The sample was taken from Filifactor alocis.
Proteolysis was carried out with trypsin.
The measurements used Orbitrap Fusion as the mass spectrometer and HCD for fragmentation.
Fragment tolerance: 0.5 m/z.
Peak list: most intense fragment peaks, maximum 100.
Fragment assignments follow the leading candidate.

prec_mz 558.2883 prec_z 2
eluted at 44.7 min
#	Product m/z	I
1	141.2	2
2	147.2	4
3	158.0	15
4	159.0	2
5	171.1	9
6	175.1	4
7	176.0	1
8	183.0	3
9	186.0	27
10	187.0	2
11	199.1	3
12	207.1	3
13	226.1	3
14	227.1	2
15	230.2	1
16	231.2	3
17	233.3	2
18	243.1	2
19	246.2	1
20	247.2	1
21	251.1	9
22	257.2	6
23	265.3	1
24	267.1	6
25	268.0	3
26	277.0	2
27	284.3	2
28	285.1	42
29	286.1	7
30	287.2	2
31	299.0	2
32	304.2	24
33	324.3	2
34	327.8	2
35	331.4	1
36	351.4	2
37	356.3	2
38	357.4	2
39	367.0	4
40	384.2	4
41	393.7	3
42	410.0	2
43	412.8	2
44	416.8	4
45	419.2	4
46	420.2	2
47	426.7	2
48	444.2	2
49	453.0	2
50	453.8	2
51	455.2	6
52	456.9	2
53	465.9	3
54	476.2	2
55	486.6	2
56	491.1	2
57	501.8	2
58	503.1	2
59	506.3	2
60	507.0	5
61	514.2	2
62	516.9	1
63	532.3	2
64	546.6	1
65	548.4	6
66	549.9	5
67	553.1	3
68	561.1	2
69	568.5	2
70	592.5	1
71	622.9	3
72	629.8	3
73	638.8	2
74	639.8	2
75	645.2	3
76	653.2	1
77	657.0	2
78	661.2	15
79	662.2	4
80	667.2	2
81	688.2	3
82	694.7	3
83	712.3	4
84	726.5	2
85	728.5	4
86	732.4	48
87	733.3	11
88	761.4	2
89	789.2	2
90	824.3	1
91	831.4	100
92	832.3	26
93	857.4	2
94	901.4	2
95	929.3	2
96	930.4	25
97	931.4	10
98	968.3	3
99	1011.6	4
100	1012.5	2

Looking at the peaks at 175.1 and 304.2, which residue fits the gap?
The interval measures 129.1 and matches glutamate (E), residue mass 129.0.

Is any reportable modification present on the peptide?
Nope.

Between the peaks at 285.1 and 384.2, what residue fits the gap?
They sit 99.1 apart, and that matches valine (V) (residue mass 99.1).

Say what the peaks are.
175.1: y(1); 304.2: y(2); 419.2: y(3); 661.2: y(5); 732.4: y(6); 831.4: y(7); 930.4: y(8); 186.0: b(2); 285.1: b(3); 384.2: b(4); 455.2: b(5); 267.1: b(3)-H2O; 257.2: a(3); 158.0: a(2) or y(1)-NH3; 662.2: y(5) isotope; 733.3: y(6) isotope; 832.3: y(7) isotope; 931.4: y(8) isotope

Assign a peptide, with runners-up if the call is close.
  NAVVAIEDER - very high, 99%

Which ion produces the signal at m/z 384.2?
The peak at m/z 384.2 is assigned to b(4), which represents the first 4 residues (NAVV), charge 1+.

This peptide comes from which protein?
Penicillin-binding protein 1A (HMPREF0389_01514, D6GTS5), residues 72 to 81.

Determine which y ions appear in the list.
y1, y2, y3, y5, y6, y7 and y8.

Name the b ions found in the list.
b2, b3, b4 and b5.